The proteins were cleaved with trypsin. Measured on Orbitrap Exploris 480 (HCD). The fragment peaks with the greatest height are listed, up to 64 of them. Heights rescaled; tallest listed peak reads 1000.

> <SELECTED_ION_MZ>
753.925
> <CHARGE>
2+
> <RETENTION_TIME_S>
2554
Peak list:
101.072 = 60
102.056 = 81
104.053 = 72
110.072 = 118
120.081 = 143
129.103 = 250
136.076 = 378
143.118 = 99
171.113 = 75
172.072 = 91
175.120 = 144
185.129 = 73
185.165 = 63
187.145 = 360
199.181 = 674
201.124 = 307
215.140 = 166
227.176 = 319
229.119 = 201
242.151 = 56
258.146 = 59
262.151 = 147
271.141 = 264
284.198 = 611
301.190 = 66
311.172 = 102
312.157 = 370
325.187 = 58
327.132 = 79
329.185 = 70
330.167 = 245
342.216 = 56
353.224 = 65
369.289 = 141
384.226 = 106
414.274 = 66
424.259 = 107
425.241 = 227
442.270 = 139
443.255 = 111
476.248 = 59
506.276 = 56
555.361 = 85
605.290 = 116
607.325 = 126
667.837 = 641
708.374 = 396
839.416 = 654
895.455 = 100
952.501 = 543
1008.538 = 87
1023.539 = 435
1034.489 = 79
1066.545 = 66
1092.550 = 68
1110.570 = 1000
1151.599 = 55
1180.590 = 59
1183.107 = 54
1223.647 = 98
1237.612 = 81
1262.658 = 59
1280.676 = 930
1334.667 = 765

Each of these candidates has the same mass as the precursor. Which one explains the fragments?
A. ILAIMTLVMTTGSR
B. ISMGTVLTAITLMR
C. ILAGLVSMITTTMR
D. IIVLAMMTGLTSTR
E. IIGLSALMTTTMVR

IIGLSALMTTTMVR, candidate E. The matched b and y ions number 4 for A, 2 for B, 3 for C, 3 for D and 12 for E.

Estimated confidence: 0.99
Fragment ions: 104.053 [Imm-M]; 143.118 [internal IG-CO]; 171.113 [internal IG]; 175.120 [y1]; 185.129 [internal AL]; 199.181 [a2]; 201.124 [internal LS]; 227.176 [b2]; 258.146 [internal GLS]; 284.198 [b3]; 329.185 [internal GLSA]; 506.276 [y4]; 607.325 [y5]; 708.374 [y6]; 839.416 [y7]; 952.501 [y8]; 1023.539 [y9]; 1092.550 [y10-H2O]; 1110.570 [y10]; 1223.647 [y11]; 1262.658 [y12-H2O]; 1280.676 [y12]
Probable co-eluting peptide: DLTIIVNGVPGGDLGMFMKGPK, charge 3, m/z 753.74; its peaks: 229.119 [b2]; 301.190 [y3]; 330.167 [b3]; 443.255 [b4]; 895.455 [y8]; 1008.538 [y9]; 1180.590 [y11]; 1237.612 [y12]; 1334.667 [y13]